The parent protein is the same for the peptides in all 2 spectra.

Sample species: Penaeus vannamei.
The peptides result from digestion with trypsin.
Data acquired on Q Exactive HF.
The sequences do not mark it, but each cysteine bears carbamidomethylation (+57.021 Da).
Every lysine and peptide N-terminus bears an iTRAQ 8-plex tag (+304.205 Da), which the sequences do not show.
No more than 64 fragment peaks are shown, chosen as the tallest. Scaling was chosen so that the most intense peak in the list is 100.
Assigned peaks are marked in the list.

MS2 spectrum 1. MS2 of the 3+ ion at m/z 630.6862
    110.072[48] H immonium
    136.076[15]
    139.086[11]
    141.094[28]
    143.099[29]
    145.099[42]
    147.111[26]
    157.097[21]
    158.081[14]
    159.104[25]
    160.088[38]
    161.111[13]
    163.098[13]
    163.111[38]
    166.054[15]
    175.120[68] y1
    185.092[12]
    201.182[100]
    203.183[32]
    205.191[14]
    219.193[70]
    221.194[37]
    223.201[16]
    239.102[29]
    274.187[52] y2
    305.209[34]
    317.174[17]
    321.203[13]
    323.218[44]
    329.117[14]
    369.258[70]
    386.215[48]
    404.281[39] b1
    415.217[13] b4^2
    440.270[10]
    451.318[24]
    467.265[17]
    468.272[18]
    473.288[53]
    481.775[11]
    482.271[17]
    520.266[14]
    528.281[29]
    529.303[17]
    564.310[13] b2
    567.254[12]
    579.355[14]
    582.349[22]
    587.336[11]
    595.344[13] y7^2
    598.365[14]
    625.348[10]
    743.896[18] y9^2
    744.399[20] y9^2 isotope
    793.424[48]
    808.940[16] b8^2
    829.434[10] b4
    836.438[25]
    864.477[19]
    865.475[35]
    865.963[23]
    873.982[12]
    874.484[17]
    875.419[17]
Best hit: VCHQKPEEVR - confident, 99%

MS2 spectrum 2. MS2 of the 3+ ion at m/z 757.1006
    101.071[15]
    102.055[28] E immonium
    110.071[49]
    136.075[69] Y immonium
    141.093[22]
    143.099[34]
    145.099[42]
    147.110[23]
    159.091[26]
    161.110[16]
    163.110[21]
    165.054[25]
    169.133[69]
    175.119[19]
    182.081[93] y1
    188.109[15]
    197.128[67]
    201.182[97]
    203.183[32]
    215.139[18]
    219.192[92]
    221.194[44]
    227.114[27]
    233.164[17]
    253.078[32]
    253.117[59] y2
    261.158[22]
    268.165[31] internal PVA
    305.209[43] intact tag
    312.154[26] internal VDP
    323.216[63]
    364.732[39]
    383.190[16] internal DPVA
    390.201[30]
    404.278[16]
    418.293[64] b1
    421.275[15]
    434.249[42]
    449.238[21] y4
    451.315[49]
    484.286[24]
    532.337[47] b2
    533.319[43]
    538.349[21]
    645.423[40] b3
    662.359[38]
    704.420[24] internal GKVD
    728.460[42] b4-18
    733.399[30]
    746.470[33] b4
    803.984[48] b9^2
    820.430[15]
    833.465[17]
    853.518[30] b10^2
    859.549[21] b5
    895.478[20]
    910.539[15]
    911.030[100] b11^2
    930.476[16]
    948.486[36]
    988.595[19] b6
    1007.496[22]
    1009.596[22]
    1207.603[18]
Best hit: LNLTLEEGKVDPVAY - confident, 99%

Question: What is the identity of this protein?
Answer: glutamine--tRNA ligase (C7M84_002132, A0A3R7MCN6).

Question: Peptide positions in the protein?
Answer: VCHQKPEEVR (348-357), LNLTLEEGKVDPVAY (395-409).

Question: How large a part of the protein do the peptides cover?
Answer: 3% (25 of 886 residues).